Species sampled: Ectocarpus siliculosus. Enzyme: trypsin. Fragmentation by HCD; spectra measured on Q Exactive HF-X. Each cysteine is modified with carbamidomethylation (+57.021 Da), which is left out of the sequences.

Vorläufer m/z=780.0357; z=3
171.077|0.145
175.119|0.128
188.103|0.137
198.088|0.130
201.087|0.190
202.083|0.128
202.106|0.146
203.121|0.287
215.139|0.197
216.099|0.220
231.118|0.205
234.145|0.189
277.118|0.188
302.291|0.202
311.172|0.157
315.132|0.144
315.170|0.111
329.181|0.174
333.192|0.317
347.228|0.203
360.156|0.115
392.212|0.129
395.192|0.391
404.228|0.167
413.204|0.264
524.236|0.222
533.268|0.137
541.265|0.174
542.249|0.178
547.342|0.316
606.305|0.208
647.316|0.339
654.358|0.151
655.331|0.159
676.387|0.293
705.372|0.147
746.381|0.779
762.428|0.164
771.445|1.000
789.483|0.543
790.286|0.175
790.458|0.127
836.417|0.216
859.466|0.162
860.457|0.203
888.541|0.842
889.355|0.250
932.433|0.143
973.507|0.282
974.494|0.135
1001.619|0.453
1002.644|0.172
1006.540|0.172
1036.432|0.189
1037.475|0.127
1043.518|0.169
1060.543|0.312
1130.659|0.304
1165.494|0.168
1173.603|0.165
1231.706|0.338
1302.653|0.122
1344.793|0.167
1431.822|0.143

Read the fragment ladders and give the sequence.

Precursor (3+) at m/z 780.0357: neutral mass 2337.085 Da.

y ladder from the C-terminus, baseline water + proton = 19.018:
y2 333.192: +314.174 = perhaps K + W (order unknown)
y3 404.228: +71.036 = A
y4 533.268: +129.040 = E
y5 647.316: +114.048 = N
y6 746.381: +99.065 = V
y7 859.466: +113.085 = L/I
y8 973.507: +114.041 = N
y9 1060.543: +87.036 = S
y11 1302.653: +242.110 = perhaps E + L/I, or N + Q (order unknown)
Whole peptide (MH+) minus the last y ion: 1035.44 = a gap, not read here

b ladder (N-terminus first), start = proton (1.007):
b2 231.118: +230.111 = perhaps M + V (order unknown)
b3 360.156: +129.038 = E
b ion 790.286: +430.130 = a gap, not read here
b ion 889.355: +99.069 = V
b ion 1036.432: +147.077 = F
b ion 1165.494: +129.062 = E

The complement of y 1060.543 lies 113.06 from b 1165.494: L/I

These singly charged ions give only part of the sequence: <gap 230.111>E<gap 430.130>VFELSNLVNEA<gap 314.174>. L stands for leucine or isoleucine, which have the same mass.

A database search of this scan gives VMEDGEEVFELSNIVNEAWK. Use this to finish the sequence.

- VM: calculated 230.109, observed 230.111
- DGEE: calculated 430.134, observed 430.130
- WK: calculated 314.174, observed 314.174
The peptide's calculated mass is 2337.083 Da.

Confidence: 99%
Annotation: 203.12 [a2]; 231.12 [b2]; 315.13 [internal-NEA]; 333.19 [y2]; 360.16 [b3]; 404.23 [y3]; 533.27 [y4]; 647.32 [y5]; 746.38 [y6]; 790.29 [b7]; 859.47 [y7]; 889.36 [b8]; 973.51 [y8]; 1036.43 [b9]; 1043.52 [y9-17]; 1060.54 [y9]; 1165.49 [b10]; 1302.65 [y11]